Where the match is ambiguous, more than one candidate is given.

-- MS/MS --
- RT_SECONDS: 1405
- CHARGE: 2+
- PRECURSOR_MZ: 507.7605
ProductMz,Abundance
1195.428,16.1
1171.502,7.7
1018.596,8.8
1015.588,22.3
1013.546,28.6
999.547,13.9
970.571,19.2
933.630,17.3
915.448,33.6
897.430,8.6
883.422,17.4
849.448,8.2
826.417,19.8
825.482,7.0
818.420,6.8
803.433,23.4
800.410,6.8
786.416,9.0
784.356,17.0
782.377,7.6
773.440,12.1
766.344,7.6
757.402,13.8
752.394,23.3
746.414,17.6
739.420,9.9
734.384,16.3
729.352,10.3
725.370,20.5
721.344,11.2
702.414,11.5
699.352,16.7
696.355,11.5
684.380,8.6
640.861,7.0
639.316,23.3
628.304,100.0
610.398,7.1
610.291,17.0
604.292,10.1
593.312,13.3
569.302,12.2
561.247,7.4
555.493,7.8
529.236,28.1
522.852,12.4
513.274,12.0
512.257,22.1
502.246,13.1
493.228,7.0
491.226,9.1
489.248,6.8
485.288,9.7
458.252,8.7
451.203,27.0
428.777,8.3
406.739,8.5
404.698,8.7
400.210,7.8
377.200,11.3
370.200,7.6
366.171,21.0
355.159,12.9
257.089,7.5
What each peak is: 628.304 [b5], 915.448 [y8], 529.236 [internal YIHD], 639.316 [y6], 752.394 [y7], 366.171 [internal IHD], 725.370 [b6], 826.417 [b7], 883.422 [b8], 610.291 [b5-H2O], 734.384 [y7-H2O], 502.246 [y5], 513.274 [b4], 485.288 [a4], 404.698 [b7-H2O²⁺], 897.430 [y8-H2O]
Candidate: VYIHDPTGL (0.99)
Precursor error: -11.6 ppm | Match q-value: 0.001 | Source protein: Stabilin-1 (STAB1, Q9NY15) | Order not shown by the fragments: none

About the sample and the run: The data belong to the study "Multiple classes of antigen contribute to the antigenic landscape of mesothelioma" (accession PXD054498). The material is from Homo sapiens. Sample details: material: pleural effusion cells; clinical group: epithelioid malignant pleural mesothelioma; extract: HLA class I peptides (W6/32 immunoprecipitation). A protease was not used on the sample before the peptides were measured. Instrument = Bruker Daltonics timsTOF series.